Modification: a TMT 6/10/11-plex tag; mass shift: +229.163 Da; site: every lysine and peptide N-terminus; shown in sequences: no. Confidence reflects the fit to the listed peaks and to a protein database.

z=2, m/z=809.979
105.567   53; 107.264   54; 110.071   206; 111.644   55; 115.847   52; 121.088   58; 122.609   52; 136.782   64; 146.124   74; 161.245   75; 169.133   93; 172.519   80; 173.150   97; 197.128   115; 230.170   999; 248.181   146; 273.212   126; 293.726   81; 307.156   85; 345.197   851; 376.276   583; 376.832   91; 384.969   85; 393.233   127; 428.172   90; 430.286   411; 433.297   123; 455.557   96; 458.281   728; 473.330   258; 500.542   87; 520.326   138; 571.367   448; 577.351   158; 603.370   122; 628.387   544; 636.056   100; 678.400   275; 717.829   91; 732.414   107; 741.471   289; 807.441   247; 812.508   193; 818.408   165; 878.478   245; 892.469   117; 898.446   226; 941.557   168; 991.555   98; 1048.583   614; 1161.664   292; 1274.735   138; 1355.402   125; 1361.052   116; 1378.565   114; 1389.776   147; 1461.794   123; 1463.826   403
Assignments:
y1 +K	376.276
y2 +G	433.297
y3 +S	520.326
y4 +G	577.351
y5 +T	678.400
y6 +E	807.441
y7 +A	878.478
y8 +L	991.555
y9 +G	1048.583
y10 +I	1161.664
b1 +D	345.197
b2 +I	458.281
b3 +I	571.367
b4 +G	628.387
b5 +L	741.471
b6 +A	812.508
b7 +E	941.557
a2	430.286
intact tag	230.170
Proposed peptide: DIIGLAETGSGK
Confidence: strong
Modified residues: only the fixed ones
Theoretical neutral mass: 1617.9343 Da
Cleavages seen: 11 of 11
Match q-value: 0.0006
Measured neutral mass: 1617.943 Da
Order not shown by the fragments: none

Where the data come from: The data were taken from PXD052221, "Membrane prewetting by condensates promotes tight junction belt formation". The sample originates from Canis lupus familiaris. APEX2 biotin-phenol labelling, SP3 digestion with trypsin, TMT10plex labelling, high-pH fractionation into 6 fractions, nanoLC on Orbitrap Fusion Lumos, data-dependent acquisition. The proteins underwent trypsin digestion. The measurements were made on Orbitrap Fusion Lumos.